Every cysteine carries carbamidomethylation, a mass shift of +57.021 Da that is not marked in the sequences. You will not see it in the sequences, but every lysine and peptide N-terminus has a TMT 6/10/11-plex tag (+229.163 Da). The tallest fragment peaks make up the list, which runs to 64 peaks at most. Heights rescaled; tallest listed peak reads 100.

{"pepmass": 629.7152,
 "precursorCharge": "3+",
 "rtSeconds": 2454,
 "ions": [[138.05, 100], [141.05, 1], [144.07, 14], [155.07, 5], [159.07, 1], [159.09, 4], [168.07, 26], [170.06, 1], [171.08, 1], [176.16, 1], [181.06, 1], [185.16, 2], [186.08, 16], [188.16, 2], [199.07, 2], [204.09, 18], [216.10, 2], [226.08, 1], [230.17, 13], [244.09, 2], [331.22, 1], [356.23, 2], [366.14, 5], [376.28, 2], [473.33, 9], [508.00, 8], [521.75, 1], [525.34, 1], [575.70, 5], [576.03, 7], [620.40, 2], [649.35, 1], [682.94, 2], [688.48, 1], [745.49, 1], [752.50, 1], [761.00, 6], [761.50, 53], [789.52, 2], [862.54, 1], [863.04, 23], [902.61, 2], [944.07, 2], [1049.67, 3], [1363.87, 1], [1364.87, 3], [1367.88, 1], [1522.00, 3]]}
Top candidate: TKTIFPK plus O-linked sugar of composition HexNAc1Hex1 (+365.132 Da), site not determined (fairly high, 90%)
Observed mass: 1886.124 Da
Peaks accounted for: 376.28: y1 | 473.33: y2 | 620.40: y3 | 331.22: b1 | 688.48: b2 | 789.52: b3 | 902.61: b4 | 1049.67: b5 | 525.34: b5++ | 138.05: HexNAc fragment | 144.07: HexNAc fragment | 168.07: HexNAc-2H2O | 186.08: HexNAc-H2O | 204.09: HexNAc | 366.14: HexHexNAc | 508.00: Y0+++ | 575.70: Y1+++ | 761.50: Y0++ | 863.04: Y1++ | 1522.00: Y0 | 944.07: parent++ | 230.17: cleaved tag | 576.03: Y1+++ isotope

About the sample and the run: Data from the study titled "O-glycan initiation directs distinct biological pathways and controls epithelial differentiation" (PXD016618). The sample was taken from Homo sapiens. Reduction, alkylation, tryptic digestion, neuraminidase desialylation, TMT10plex labelling of wild type and GALNT1/2/3 knockout clones, Jacalin lectin weak affinity enrichment, high pH fractionation; nanoLC on Orbitrap Fusion with HCD/ETD fragmentation. Recorded for this sample: run type: fraction series; strain: HaCaT; material: keratinocyte cell line; extract: Jacalin lectin enriched desialylated O-glycopeptides; method: TMT10plex, Orbitrap Fusion, HCD/ETD; mixed conditions: wild type, GALNT1 knockout, GALNT2 knockout, GALNT3 knockout (three clones each); fraction: high pH fraction 8. Enzymatic digestion was performed using trypsin.